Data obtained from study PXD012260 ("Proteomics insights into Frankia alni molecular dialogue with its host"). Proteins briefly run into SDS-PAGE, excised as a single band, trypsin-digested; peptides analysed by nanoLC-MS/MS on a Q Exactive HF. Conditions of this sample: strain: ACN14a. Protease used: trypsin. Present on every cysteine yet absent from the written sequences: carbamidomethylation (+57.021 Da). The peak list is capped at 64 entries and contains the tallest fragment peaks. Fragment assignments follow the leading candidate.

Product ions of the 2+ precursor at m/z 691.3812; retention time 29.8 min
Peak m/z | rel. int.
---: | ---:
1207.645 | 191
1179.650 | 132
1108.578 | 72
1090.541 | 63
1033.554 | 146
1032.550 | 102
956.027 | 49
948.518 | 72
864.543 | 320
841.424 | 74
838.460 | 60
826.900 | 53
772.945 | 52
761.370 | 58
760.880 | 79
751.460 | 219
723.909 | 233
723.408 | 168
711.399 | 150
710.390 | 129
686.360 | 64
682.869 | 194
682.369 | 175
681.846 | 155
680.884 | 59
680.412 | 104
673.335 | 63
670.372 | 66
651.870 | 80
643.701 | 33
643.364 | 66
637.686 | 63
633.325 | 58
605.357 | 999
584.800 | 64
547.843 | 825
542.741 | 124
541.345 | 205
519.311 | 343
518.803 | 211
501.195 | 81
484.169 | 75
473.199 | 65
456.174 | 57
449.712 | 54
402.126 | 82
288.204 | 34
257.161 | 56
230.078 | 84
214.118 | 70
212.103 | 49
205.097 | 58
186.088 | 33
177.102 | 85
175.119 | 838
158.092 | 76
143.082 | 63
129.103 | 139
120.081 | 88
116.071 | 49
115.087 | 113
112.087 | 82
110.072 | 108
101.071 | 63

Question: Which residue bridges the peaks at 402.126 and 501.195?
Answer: The gap amounts to 99.069; the matching residue is valine (V) at residue mass 99.068.

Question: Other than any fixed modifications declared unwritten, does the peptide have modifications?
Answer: No, nothing to report.

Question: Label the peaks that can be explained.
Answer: 175.119 = y1 +R | 541.345 = y5 | 547.843 = y10 2+ | 605.357 = y11 2+ +D | 402.126 = b4 | 501.195 = b5 +V | 841.424 = b8 +LAR | 1108.578 = b11 +PVA | 1207.645 = b12 +V | 158.092 = y1-NH3 | 257.161 = y2-NH3 | 751.460 = y7-NH3 | 864.543 = y8-NH3 | 484.169 = b5-NH3 | 473.199 = a5 | 1179.650 = a12 | 682.869 = p-NH3 2+ | 214.118 = int(NV) | 230.078 = int(DN) | 112.087 = Imm-R-NH3

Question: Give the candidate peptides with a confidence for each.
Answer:
1) GDDNVLARPVAVR (99%)

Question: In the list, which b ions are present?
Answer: b4, b5, b8, b11 and b12.